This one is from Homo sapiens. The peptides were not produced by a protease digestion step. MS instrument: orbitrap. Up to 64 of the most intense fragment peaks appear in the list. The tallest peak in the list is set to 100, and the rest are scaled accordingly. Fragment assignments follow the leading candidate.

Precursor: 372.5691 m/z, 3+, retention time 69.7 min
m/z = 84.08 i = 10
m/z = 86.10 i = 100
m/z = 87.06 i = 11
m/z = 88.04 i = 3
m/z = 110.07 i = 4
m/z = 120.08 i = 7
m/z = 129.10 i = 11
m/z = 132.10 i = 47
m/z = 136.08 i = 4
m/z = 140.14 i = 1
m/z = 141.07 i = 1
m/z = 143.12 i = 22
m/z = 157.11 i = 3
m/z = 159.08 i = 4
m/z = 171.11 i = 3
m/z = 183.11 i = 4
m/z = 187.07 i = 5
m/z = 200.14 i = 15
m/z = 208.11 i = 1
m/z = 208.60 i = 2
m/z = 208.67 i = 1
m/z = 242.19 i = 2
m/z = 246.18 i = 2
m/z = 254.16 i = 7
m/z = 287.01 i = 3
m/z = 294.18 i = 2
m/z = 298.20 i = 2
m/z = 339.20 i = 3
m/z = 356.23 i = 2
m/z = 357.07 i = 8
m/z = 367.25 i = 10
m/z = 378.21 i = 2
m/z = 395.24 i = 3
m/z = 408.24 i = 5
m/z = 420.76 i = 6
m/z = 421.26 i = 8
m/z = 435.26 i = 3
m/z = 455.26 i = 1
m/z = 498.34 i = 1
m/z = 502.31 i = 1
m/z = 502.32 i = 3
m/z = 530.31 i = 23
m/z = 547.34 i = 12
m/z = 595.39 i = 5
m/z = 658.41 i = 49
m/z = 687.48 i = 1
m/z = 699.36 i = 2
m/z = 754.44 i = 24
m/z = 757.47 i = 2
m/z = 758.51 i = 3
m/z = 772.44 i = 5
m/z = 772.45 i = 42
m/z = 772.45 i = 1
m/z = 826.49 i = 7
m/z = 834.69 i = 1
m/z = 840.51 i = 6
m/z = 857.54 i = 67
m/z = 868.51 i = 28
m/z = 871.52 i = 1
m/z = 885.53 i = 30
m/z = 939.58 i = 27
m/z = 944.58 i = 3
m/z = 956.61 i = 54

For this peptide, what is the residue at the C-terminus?
L/I = leucine or isoleucine.

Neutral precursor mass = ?
Subtract 1.00728 from the m/z and multiply the result by 3: 1114.685 Da.

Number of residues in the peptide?
Residues: 9.

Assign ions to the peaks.
imm. L/I = 86.10 | a7 = 857.54 | b5 = 658.41 | y1 = 132.10 | b6 = 772.45 | b7 = 885.53 | b7-NH3 = 868.51 | b6-H2O = 754.44 | b4 = 530.31 | imm. N = 87.06 | b3 = 367.25 | imm. K-NH3 = 84.08 | b2 = 254.16 | imm. Y = 136.08 | a4 = 502.32 | b6-NH3 2+ = 378.21 | int. KNI = 356.23

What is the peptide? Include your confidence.
1) RPLYKNIVL 99%

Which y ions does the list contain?
y1.

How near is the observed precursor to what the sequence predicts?
From the calculated m/z, 372.5694, an error of -0.7 ppm follows.